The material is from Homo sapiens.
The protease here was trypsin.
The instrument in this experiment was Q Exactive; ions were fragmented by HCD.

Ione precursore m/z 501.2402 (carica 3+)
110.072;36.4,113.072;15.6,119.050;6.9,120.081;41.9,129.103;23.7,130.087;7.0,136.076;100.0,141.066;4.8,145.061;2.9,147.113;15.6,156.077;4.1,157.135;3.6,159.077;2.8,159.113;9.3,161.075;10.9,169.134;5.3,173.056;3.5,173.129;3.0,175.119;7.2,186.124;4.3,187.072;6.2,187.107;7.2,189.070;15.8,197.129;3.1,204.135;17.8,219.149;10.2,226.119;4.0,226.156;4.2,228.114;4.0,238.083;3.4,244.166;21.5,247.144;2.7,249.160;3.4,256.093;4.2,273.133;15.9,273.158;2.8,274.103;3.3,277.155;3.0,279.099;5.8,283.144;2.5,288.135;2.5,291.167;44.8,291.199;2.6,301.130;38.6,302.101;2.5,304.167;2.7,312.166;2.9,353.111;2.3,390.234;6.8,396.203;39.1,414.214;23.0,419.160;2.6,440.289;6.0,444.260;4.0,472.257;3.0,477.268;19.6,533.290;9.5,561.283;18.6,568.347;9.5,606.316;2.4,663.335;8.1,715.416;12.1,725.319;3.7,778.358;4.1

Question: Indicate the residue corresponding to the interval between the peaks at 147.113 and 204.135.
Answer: The interval measures 57.022 and matches glycine (G), residue mass 57.021.

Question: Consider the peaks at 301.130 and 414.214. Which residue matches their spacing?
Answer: For a gap of 113.084, the match is leucine or isoleucine (L/I), with residue mass 113.084.

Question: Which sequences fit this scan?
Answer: HYLFYDGESVSGK [0.99]

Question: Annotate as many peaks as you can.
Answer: 147.11 = y(1) | 204.14 = y(2) | 291.17 = y(3) | 390.23 = y(4) | 477.27 = y(5) | 606.32 = y(6) | 663.34 = y(7) | 778.36 = y(8) | 301.13 = b(2) | 414.21 = b(3) | 561.28 = b(4) | 129.10 = y(1)-H2O | 130.09 = y(1)-NH3 | 186.12 = y(2)-H2O | 187.11 = y(2)-NH3 | 273.16 = y(3)-H2O | 396.20 = b(3)-H2O | 273.13 = a(2) | 533.29 = a(4) | 145.06 = internal SG | 159.08 = internal GE-CO | 173.06 = internal DG | 187.07 = internal GE | 249.16 = internal YL-CO | 256.09 = internal GES-H2O | 274.10 = internal GES | 277.16 = internal YL | 279.10 = internal YD | 302.10 = internal DGE | 110.07 = imm H | 120.08 = imm F | 136.08 = imm Y

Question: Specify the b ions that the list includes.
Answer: b2, b3 and b4.

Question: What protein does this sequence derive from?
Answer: Vacuolar protein sorting-associated protein 26A (VPS26A, O75436), residues 39 to 51.

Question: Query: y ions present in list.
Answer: y1, y2, y3, y4, y5, y6, y7 and y8.